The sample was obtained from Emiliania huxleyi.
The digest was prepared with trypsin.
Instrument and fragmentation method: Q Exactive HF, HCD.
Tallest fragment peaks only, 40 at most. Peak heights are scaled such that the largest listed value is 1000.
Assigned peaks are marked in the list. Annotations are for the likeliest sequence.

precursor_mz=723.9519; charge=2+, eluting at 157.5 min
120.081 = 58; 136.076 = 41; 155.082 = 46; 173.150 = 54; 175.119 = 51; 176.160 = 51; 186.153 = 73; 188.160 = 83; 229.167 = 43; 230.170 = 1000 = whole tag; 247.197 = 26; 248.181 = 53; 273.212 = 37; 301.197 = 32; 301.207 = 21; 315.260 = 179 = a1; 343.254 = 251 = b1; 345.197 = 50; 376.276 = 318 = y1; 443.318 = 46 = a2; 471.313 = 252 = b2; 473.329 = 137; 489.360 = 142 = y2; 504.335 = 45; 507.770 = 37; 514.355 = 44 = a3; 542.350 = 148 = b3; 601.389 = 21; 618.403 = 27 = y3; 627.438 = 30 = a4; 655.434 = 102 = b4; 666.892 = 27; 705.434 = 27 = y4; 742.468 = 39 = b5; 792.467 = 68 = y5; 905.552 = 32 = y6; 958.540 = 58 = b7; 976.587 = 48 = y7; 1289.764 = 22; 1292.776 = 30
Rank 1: (+229.16)-LQALSSELK(+229.16) [0.99]
Mods: a TMT 6/10/11-plex tag on the N-terminus and a TMT 6/10/11-plex tag on K9; Elemental formula: C59[13C]8H117N13[15N]2O19; Calculated monoisotopic mass: 1445.8859 Da